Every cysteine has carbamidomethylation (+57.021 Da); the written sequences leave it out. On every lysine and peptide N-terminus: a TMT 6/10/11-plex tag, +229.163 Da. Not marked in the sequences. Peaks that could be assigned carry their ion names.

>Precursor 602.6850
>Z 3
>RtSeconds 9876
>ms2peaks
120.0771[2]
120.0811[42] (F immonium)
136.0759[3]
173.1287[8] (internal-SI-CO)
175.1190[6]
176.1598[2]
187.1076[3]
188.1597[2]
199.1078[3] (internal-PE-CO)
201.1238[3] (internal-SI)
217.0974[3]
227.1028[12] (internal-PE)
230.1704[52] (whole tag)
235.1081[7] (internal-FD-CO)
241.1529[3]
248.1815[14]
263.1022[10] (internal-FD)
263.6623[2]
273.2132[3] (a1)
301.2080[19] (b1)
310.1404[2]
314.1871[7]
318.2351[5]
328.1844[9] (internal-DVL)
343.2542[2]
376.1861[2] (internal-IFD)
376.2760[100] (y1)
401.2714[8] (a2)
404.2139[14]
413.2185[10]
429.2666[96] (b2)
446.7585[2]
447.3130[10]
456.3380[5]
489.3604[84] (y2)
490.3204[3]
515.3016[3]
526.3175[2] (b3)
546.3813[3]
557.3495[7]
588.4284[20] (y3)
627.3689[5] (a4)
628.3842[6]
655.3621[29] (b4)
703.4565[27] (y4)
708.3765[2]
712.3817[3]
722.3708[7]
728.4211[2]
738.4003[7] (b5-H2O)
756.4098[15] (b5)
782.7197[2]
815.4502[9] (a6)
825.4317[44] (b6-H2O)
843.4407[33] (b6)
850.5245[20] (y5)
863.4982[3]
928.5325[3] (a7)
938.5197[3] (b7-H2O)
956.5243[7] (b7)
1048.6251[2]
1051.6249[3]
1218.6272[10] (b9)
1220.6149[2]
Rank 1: AQPETSIFDVLK (prob. 99%)
Modified residues: only the fixed ones | Mass error: -0.5 ppm | Source protein: Transforming acidic coiled-coil-containing protein 2 (TACC2, O95359) | Residues: 835-846 | Neutral mass: 1805.033 Da | Specificity: one end was not made by the enzyme | Order taken from the database: none

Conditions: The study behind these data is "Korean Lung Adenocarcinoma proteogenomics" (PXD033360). Species sampled: Homo sapiens. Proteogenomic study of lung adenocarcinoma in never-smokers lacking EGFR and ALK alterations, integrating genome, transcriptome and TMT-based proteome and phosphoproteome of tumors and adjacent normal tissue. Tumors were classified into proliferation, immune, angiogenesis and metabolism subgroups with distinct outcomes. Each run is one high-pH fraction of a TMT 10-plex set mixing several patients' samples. Recorded for this sample: material: lung tissue; clinical group: never-smoker lung adenocarcinoma without EGFR or ALK alteration; extract: tryptic peptides, high-pH reversed-phase fraction, global proteome; fraction: 3. The digestion used trypsin. Measured on Q Exactive (HCD).